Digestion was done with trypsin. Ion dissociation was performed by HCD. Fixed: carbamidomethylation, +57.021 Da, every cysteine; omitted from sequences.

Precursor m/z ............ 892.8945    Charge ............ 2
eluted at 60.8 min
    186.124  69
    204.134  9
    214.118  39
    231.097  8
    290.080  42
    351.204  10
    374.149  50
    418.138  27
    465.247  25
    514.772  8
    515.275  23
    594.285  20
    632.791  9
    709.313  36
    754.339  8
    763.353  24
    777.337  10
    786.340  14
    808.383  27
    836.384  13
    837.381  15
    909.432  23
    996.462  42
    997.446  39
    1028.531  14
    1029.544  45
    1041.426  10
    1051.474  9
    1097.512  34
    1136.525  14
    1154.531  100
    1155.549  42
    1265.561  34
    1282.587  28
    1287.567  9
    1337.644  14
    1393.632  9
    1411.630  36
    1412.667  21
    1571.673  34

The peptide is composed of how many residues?
A total of 16 residues.

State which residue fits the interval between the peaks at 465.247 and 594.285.
The residue matching the gap of 129.038 is glutamine (Q) with deamidation, residue mass 129.043.

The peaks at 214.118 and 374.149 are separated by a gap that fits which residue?
The spacing of 160.031 matches cysteine (C) with carbamidomethylation, whose residue mass is 160.031.

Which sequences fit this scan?
NVCEQGTSTVDQ[Deamidated]NFGK
Match confidence: 0.95

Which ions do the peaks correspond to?
a2 = 186.12, y2 = 204.13, b2 = 214.12, int. CE = 290.08, y3 = 351.20, b3 = 374.15, int. CEQ = 418.14, y4 = 465.25, y5 = 594.29, y12-H2O^2 = 632.79, y6 = 709.31, y14-H2O^2 = 777.34, y14^2 = 786.34, y7 = 808.38, y8 = 909.43, y9 = 996.46, y10 = 1097.51, y11-H2O = 1136.53, y11 = 1154.53, y12-NH3 = 1265.56, y12 = 1282.59, y13-H2O = 1393.63, y13 = 1411.63, y14 = 1571.67

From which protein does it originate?
TP53-binding protein 1 (TP53BP1, Q12888), residues 1176 to 1191.